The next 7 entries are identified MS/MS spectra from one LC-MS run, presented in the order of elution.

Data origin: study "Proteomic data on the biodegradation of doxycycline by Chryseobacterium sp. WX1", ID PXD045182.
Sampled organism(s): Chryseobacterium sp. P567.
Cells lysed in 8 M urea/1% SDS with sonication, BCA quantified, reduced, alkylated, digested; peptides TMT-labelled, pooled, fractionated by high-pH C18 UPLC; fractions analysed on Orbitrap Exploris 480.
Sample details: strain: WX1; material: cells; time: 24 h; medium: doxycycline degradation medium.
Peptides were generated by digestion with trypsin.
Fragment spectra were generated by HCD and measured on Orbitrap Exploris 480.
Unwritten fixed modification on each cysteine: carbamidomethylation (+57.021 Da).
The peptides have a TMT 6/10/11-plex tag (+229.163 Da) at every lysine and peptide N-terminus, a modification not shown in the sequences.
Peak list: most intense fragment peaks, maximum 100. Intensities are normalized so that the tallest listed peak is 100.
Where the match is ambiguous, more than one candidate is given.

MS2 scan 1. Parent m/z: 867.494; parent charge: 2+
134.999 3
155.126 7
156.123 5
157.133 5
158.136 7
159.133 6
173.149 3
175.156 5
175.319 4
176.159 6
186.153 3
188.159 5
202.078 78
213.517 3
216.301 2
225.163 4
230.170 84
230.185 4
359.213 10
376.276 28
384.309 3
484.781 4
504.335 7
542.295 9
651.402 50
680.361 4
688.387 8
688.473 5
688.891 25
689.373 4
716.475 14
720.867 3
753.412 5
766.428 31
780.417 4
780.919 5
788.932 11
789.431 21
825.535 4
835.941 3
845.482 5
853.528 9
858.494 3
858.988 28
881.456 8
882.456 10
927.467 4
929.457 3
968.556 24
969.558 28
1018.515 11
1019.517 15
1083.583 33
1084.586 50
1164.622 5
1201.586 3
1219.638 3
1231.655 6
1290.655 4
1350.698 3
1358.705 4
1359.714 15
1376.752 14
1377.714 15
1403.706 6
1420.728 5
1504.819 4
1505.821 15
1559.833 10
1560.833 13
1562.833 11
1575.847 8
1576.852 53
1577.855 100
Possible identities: {"EKHDDFQK": "confident"}
Residues the ladder does not order: none
Annotated peaks:
230.170  tag ion
359.213  b1
376.276  y1
484.781  b4^2
504.335  y2
542.295  b5^2
651.402  y3
688.387  y7^2
688.473  a2
716.475  b2
766.428  y4
825.535  a3
853.528  b3
858.494  parent-H2O^2
881.456  y5
968.556  b4
969.558  b4 13C
1018.515  y6
1083.583  b5
1358.705  b7

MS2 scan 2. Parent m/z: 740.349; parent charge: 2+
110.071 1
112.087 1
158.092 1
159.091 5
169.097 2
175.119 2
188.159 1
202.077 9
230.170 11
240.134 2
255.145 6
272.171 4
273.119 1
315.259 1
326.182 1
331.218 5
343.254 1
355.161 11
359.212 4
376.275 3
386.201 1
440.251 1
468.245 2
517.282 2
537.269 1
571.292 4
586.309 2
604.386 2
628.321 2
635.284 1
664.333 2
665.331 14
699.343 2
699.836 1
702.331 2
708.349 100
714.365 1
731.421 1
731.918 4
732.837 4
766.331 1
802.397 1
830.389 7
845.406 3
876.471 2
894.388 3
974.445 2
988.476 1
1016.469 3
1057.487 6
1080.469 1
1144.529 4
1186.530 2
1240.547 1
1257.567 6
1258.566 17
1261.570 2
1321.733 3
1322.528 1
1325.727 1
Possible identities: {"EM(+15.99)EMQWQPR": "fairly confident"}
Residues the ladder does not order: none
Annotated peaks:
112.087  imm R-NH3
158.092  y1-NH3
159.091  imm W
175.119  y1
230.170  tag ion
255.145  y2-NH3
272.171  y2
331.218  a1
359.212  b1
571.292  b3-CH4SO
586.309  y4
635.284  b3
702.331  b4-CH4SO
708.349  parent-CH4SO^2
714.365  y5
766.331  b4
830.389  b5-CH4SO
845.406  y6
894.388  b5
974.445  y7
1016.469  b6-CH4SO
1057.487  y8-CH4SO
1080.469  b6
1144.529  b7-CH4SO

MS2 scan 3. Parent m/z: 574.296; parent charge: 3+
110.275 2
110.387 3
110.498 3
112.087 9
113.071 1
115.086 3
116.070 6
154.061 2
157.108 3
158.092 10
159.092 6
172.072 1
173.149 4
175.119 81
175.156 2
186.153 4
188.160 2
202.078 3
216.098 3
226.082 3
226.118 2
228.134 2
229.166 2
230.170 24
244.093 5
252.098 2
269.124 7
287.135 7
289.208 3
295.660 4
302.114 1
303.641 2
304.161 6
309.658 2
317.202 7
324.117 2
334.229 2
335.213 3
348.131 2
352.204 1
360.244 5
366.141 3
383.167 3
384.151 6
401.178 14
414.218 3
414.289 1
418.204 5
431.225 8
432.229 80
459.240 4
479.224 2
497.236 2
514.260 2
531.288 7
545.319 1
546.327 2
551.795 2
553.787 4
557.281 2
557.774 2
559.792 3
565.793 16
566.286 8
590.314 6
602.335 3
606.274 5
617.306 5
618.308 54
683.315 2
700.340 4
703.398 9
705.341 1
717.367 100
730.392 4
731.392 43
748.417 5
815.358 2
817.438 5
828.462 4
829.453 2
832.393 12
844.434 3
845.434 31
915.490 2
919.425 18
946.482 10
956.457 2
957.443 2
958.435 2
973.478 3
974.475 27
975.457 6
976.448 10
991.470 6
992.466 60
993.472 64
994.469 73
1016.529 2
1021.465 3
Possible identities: {"DNM(+15.99)VTSPSELVQR": "fairly confident"}
Residues the ladder does not order: D1-N2, S8-Q12
Annotated peaks:
112.087  imm R-NH3
157.108  y1-H2O
158.092  y1-NH3
175.119  y1
230.170  tag ion
317.202  a1
459.240  b2
606.274  b3
705.341  b4
731.392  y6
828.462  y7
915.490  y8
1016.529  y9

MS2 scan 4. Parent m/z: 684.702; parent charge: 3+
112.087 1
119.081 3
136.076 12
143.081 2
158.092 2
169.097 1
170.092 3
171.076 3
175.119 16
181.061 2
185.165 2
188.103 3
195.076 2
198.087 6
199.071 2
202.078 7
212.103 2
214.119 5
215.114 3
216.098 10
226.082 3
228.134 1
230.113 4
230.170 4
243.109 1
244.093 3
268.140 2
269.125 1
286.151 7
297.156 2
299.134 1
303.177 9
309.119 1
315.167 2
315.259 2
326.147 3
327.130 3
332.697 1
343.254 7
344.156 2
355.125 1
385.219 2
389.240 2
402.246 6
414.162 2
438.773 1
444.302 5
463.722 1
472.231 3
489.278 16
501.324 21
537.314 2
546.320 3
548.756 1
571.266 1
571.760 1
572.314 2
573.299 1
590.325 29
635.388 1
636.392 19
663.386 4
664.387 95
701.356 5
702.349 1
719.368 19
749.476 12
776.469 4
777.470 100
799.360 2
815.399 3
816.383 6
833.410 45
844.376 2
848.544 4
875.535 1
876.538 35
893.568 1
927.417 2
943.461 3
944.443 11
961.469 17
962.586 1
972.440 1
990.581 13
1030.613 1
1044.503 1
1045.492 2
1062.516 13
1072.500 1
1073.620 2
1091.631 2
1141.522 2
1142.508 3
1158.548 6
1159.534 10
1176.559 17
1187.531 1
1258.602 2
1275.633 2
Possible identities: {"LTGYLVNTQNETSVQR": "confident"}
Residues the ladder does not order: none
Annotated peaks:
112.087  imm R-NH3
136.076  imm Y
158.092  y1-NH3
175.119  y1
188.103  NT-CO internal
198.087  NT-H2O internal
212.103  TQ-H2O internal
214.119  VN internal
215.114  QN-CO internal
216.098  NT internal
226.082  NE-H2O internal
228.134  VQ internal
230.113  TQ internal
230.170  tag ion
243.109  QN internal
244.093  NE internal
286.151  y2-NH3
297.156  VNT-H2O internal
303.177  y2
315.167  VNT internal
315.259  a1
326.147  NTQ-H2O internal
343.254  b1
344.156  NTQ internal
385.219  y3-NH3
402.246  y3
444.302  b2
472.231  y8-H2O^2
489.278  y4
501.324  b3
572.314  y5-H2O
573.299  y5-NH3
590.325  y5
636.392  a4
664.387  b4
701.356  y6-H2O
719.368  y6
749.476  a5
777.470  b5
815.399  y7-H2O
816.383  y7-NH3
833.410  y7
848.544  a6
876.538  b6
943.461  y8-H2O
944.443  y8-NH3
961.469  y8
962.586  a7
990.581  b7
1044.503  y9-H2O
1045.492  y9-NH3
1062.516  y9
1073.620  b8-H2O
1091.631  b8
1158.548  y10-H2O
1159.534  y10-NH3
1176.559  y10
1258.602  y11-NH3
1275.633  y11

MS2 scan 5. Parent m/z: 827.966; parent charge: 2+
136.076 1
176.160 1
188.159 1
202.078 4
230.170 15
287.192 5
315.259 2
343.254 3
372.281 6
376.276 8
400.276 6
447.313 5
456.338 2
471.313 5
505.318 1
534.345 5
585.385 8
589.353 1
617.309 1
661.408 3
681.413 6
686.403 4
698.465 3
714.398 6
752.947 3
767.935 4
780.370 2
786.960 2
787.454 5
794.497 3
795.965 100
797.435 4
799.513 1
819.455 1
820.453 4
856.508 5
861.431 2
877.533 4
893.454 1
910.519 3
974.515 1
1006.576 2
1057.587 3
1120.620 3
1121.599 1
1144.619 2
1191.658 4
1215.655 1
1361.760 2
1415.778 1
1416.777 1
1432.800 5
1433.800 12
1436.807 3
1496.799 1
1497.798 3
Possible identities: {"GIANEM(+15.99)IFSAK": "confident"}
Residues the ladder does not order: N4-E5
Annotated peaks:
230.170  tag ion
287.192  b1
372.281  a2
376.276  y1
400.276  b2
447.313  y2
471.313  b3
534.345  y3
681.413  y4
686.403  a5
714.398  b5
794.497  y5
795.965  parent-CH4SO^2
797.435  b6-CH4SO
819.455  parent-NH3^2
861.431  b6
877.533  y6-CH4SO
910.519  b7-CH4SO
974.515  b7
1006.576  y7-CH4SO
1057.587  b8-CH4SO
1120.620  y8-CH4SO
1144.619  b9-CH4SO
1191.658  y9-CH4SO
1215.655  b10-CH4SO

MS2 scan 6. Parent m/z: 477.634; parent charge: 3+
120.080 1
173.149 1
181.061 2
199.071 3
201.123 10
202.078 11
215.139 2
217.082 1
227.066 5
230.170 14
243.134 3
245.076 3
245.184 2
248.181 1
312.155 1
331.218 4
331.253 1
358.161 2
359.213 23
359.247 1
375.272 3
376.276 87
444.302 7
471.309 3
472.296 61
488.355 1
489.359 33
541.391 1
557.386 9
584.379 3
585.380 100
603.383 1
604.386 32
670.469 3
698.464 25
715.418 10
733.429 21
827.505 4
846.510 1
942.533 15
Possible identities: {"EILIEDIK": "confident"}
Residues the ladder does not order: none
Annotated peaks:
215.139  IE-CO internal
217.082  ED-CO internal
227.066  ED-H2O internal
230.170  tag ion
243.134  IE internal
245.076  ED internal
245.184  y2^2
331.218  a1
358.161  IED internal
359.213  b1
359.247  y1-NH3
376.276  y1
444.302  a2
472.296  b2
489.359  y2
557.386  a3
585.380  b3
604.386  y3
670.469  a4
698.464  b4
715.418  y4-H2O
733.429  y4
827.505  b5
846.510  y5
942.533  b6

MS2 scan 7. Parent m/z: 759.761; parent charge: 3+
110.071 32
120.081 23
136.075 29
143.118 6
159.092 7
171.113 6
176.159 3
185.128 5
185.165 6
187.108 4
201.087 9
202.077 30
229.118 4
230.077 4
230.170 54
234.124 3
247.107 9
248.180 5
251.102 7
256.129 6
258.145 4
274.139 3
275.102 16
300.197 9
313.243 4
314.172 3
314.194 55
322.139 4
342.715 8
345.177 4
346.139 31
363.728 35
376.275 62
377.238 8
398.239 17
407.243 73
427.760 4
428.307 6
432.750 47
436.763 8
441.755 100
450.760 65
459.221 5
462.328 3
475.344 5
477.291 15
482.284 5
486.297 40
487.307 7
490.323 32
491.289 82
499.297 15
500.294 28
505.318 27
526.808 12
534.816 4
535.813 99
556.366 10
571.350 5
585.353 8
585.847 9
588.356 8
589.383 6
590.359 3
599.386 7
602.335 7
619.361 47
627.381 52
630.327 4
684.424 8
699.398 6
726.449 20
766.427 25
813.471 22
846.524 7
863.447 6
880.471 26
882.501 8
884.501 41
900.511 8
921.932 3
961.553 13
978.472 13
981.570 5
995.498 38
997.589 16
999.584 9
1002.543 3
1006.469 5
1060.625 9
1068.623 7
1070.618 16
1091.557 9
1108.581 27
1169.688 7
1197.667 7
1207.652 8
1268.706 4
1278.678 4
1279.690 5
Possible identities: {"FLHVSSVAVLDNFNEK": "confident"}
Residues the ladder does not order: none
Annotated peaks:
110.071  imm H
120.081  imm F
143.118  VA-CO internal
171.113  VA internal
187.108  VS internal
229.118  LD internal
230.077  DN internal
230.170  tag ion
256.129  VSS-H2O internal
258.145  SVA internal
274.139  VSS internal
314.194  b3^2
345.177  SSVA internal
363.728  b4^2
376.275  y1
377.238  b1
398.239  b5-H2O^2
407.243  b5^2
441.755  b6-H2O^2
450.760  b6^2
462.328  a2
487.307  y2-H2O
490.323  b2
491.289  b7-H2O^2
500.294  b7^2
505.318  y2
526.808  b8-H2O^2
535.813  b8^2
585.353  b9^2
599.386  a3
602.335  y3-NH3
619.361  y3
627.381  b3
699.398  b11^2
726.449  b4
766.427  y4
863.447  y5-NH3
880.471  y5
882.501  b6-H2O
900.511  b6
978.472  y6-NH3
981.570  b7-H2O
995.498  y6
999.584  b7
1070.618  b8
1091.557  y7-NH3
1108.581  y7
1169.688  b9
1207.652  y8
1278.678  y9
1279.690  y9 13C